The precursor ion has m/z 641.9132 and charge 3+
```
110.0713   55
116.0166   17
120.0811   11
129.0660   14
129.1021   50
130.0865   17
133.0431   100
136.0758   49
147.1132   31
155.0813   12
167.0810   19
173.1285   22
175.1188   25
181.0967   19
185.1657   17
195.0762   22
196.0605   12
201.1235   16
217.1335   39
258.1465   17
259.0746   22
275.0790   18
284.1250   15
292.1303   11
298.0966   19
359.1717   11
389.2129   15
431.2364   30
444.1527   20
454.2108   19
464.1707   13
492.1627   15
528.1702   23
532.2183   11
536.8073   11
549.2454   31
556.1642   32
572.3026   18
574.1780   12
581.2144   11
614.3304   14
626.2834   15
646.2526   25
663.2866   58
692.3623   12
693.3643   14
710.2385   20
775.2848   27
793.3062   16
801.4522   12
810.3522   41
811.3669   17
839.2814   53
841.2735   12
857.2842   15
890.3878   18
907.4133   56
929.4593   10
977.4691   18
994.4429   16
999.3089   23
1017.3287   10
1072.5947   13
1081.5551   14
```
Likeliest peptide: EM(ox)C(cam)HPGEC(cam)PFNC(cam)NQK - 0.99
Chemical formula: C76H114N24O27S4; Theoretical neutral mass: 1922.7168 Da; Matched intensity: 58%; Bond coverage: 8 of 14; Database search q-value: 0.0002; Measured neutral mass: 1922.718 Da; Order not fixed by the main ion series: E1-H4, P5-E7, N13-Q14
Peak annotations:
| m/z | ion |
|---|---|
| 147.11 | y1 |
| 389.21 | y3 |
| 549.25 | y4 |
| 663.29 | y5 |
| 810.35 | y6 |
| 907.41 | y7 |
| 454.21 | y7++ |
| 574.18 | b4 |
| 857.28 | b7 |
| 1017.33 | b8 |
| 129.10 | y1-H2O |
| 130.09 | y1-NH3 |
| 258.15 | y2-NH3 |
| 532.22 | y4-NH3 |
| 646.25 | y5-NH3 |
| 890.39 | y7-NH3 |
| 259.07 | b2-H2O |
| 556.16 | b4-H2O |
| 710.24 | b6-H2O |
| 839.28 | b7-H2O |
| 999.31 | b8-H2O |
| 155.08 | int(PG) |
| 275.08 | int(NC(cam)) |
| 284.13 | int(PGE) |
| 298.10 | int(C(cam)H) |
| 359.17 | int(PFN) |
| 444.15 | int(PGEC(cam)) |
| 110.07 | H immonium |
| 120.08 | F immonium |
| 133.04 | C(cam) immonium |

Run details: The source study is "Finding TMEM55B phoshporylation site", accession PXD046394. The specimen is from Homo sapiens. Experimental condition: strain: U2OS; material: cells; genotype: TMEM55B wild type-GFP expression (adenovirus); treatment: sodium arsenite; dose: 300 µM; time: 2 h; extract: GFP pull-down, gel band, chymotrypsin digest. Peptides were fragmented with HCD and the spectra were recorded on Orbitrap Fusion Lumos.